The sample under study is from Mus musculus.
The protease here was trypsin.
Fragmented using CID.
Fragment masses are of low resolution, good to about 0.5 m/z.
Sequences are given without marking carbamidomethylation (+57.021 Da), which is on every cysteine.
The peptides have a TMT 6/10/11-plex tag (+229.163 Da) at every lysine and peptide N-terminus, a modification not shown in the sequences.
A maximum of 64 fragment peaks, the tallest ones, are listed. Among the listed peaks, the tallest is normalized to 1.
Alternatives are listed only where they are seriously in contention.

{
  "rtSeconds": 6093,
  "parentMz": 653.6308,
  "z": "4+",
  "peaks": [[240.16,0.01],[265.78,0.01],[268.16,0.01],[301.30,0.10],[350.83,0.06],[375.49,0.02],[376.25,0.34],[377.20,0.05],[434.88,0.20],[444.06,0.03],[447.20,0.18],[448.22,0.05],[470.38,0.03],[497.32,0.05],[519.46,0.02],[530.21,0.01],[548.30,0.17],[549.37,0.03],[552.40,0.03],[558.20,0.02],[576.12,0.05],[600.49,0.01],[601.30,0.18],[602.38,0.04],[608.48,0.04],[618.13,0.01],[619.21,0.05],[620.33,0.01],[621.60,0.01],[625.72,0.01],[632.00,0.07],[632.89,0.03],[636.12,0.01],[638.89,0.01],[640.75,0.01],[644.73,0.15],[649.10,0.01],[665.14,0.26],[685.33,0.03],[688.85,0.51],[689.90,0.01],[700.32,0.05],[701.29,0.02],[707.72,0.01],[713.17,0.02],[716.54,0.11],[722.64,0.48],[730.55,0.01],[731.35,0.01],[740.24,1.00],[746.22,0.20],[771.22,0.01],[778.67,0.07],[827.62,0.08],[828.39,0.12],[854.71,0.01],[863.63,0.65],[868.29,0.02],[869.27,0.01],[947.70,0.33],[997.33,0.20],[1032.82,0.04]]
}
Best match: TLLALFTDHQWVAPAVATAK (prob. 99%)
Molecular formula: C117[13C]8H197N27[15N]2O31 | Monoisotopic mass: 2610.4939 Da | Precursor mass error: +0.1 ppm | Matched intensity: 40% | Bonds covered: 9 of 19 | Protein match: Neuroligin-2 (Nlgn2, Q69ZK9) | Protein's organism: Mus musculus | Measured neutral mass: 2610.494 Da | Residues the ladder does not order: T1-Q10, P14-A15
Interpreted peaks: y1 at 376.25 | y2 at 447.20 | y3 at 548.30 | y4 at 619.21 | b10^2 at 685.33 | b11^2 at 778.67 | b12^2 at 828.39 | b13^2 at 863.63 | b15^2 at 947.70 | b16^2 at 997.33 | b17^2 at 1032.82 | y4-18 at 601.30 | y5-18 at 700.32 | y1+i at 377.20 | y2+i at 448.22 | y3+i at 549.37 | y4+i at 620.33 | y5-18+i at 701.29